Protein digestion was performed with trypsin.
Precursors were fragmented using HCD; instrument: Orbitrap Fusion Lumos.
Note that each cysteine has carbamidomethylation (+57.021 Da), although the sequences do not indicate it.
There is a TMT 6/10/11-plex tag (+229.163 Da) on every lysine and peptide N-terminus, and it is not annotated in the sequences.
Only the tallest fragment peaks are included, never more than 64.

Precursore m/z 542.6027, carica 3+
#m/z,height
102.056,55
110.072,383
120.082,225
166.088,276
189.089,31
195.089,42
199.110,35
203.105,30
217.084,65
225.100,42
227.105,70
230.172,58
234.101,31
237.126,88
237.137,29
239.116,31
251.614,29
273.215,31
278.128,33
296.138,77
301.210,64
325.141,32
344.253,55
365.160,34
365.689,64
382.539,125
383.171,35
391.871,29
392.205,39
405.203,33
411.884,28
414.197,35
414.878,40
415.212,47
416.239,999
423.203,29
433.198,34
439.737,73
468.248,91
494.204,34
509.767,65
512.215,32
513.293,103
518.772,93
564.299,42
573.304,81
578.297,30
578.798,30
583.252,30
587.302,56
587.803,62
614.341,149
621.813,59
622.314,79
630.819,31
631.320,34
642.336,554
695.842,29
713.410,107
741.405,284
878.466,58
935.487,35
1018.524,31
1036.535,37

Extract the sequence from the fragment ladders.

Since the precursor at m/z 542.6027 has charge 3+, its neutral mass is 1624.786 Da.

b fragments, read from the N-terminus, starting with one proton (1.007):
b1 301.210: +300.203 = A with the terminal +229.16
b2 416.239: +115.029 = D
b3 513.293: +97.054 = P
b4 642.336: +129.043 = E
b5 741.405: +99.069 = V
b6 878.466: +137.061 = H
b7 935.487: +57.021 = G
b8 1036.535: +101.048 = T
From the last b ion to the whole peptide (MH+, less water): 571.25 = an open gap

So far the sequence reads ADPEVHGT<571.25>, with masses in place of the unread parts.

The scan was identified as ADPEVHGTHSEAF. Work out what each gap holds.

HSEAF weighs 571.239, for the gap of 571.25.
The peptide's calculated mass is 1624.768 Da.

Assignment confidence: almost certain
Assignments:
b2	416.239
b4	642.336
imm(H)	110.072
b5	741.405
y1	166.088
imm(F)	120.082
a4	614.341
a5	713.410
b3	513.293
b8(2+)	518.772
b7(2+)	468.248
y2	237.126
b10-18(2+)+i	622.314
int HGT	296.138
b6(2+)	439.737
int PE	227.105
int SE	217.084
b8-18(2+)	509.767
b1	301.210
b9(2+)+i	587.803
b10-18(2+)	621.813
b6	878.466
tag ion	230.172
b9(2+)	587.302
imm(E)	102.056
int HS	225.100
int HG	195.089
b8	1036.535
int PE-28	199.110
int GTHS	383.171
b7	935.487
b10(2+)+i	631.320
int HGTH	433.198
int HGT-18	278.128
b8-18	1018.524
int TH	239.116
b10(2+)	630.819
a1	273.215
int SE-28	189.089
b9-18(2+)+i	578.798
b9-18(2+)	578.297
int EVHG	423.203
int VH	237.137